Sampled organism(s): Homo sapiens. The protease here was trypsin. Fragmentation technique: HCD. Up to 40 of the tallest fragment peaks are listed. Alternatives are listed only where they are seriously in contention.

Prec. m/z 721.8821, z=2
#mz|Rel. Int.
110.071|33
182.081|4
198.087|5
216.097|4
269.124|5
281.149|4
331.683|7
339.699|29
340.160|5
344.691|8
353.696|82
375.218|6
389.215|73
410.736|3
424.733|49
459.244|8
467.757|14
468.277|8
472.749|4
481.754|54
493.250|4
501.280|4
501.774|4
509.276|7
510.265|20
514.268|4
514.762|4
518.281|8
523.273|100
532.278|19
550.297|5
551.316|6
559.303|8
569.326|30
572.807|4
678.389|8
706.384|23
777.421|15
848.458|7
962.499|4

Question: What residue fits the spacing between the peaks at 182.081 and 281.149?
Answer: Between the peaks lies a gap of 99.068, matching valine (V), for which the residue mass is 99.068.

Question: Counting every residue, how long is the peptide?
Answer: The peptide is 10 residues long.

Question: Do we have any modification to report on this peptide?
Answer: Yes, modified as follows: a TMTpro tag on the N-terminus.

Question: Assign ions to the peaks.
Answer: y1 182.08, y2 281.15, b1 468.28, b2 569.33, b3 706.38, b4 777.42, b5 848.46, b5²⁺ 424.73, b6 962.50, b6²⁺ 481.75, b7²⁺ 532.28, b2-H2O 551.32, b6-H2O²⁺ 472.75, b7-H2O²⁺ 523.27, b8-H2O²⁺ 572.81, a3 678.39, int. NT-H2O 198.09, int. NT 216.10, Imm-H 110.07

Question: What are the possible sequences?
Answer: [+304.2071]-YTHAANTVVY (99%)

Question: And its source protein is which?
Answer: WD repeat-containing protein 82 (WDR82, Q6UXN9), residues 71 to 80.

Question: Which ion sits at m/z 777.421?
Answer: m/z 777.421 corresponds to b4, i.e. the first 4 residues (YTHA), charge 1+.